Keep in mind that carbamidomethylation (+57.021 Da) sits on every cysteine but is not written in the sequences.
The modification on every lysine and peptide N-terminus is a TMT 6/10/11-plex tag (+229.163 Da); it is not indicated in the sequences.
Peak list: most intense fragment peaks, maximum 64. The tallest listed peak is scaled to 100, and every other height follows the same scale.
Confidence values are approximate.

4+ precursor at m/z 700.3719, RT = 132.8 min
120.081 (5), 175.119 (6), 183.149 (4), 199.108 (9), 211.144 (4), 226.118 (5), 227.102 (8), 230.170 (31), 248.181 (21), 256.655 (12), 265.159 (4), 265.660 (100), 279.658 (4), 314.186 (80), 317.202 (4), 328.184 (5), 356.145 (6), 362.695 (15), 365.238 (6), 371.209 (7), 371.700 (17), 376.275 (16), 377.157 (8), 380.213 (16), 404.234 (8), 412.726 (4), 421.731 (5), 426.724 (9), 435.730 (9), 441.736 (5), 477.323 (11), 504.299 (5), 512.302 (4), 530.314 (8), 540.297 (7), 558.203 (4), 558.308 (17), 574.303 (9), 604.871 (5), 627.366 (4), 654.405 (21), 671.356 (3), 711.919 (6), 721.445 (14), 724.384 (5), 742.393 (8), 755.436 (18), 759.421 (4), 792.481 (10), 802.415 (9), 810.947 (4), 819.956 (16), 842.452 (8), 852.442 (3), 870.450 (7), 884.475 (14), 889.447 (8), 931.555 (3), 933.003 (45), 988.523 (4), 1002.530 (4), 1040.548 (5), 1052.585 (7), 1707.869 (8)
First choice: SSM[Oxidation]APSQPEESDVFLRAPFTK
Conf.: 0.90
Not ruled out: n/a
Modifications: oxidation on M3; Molecular formula: C118[13C]8H198N28[15N]2O39S; Monoisotopic mass: 2797.4362 Da; Mass error: +7.9 ppm; Explained intensity: 38%; Cleavages seen: 14 of 20; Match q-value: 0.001; Source protein: Uncharacterized protein FLJ45252 (Q6ZSR9); Position in protein: 152-172; Order not fixed by the main ion series: M3-P5, S6-Q7, F14-R16, P18-F19
Ions assigned:
120.081 → F immonium
230.170 → whole tag
317.202 → b1
356.145 → int PEE
376.275 → y1
404.234 → b2
477.323 → y2
558.203 → int PEESD
558.308 → b4-CH4SO
604.871 → y8^2
654.405 → y9^2
711.919 → y10^2
721.445 → y4
742.393 → b6-CH4SO
755.436 → y11^2
792.481 → y5
810.947 → y12-H2O^2
819.956 → y12^2
870.450 → b7-CH4SO
884.475 → y13^2
931.555 → y6-NH3
933.003 → y14^2
988.523 → y15-NH3^2
1040.548 → y16^2

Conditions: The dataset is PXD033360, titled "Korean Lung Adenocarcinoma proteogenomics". This one is from Homo sapiens. Recorded for this sample: material: lung tissue; clinical group: never-smoker lung adenocarcinoma without EGFR or ALK alteration; extract: tryptic peptides, high-pH reversed-phase fraction, global proteome; fraction: 2. The digestion used trypsin. The measurements used Q Exactive as the mass spectrometer and HCD for fragmentation.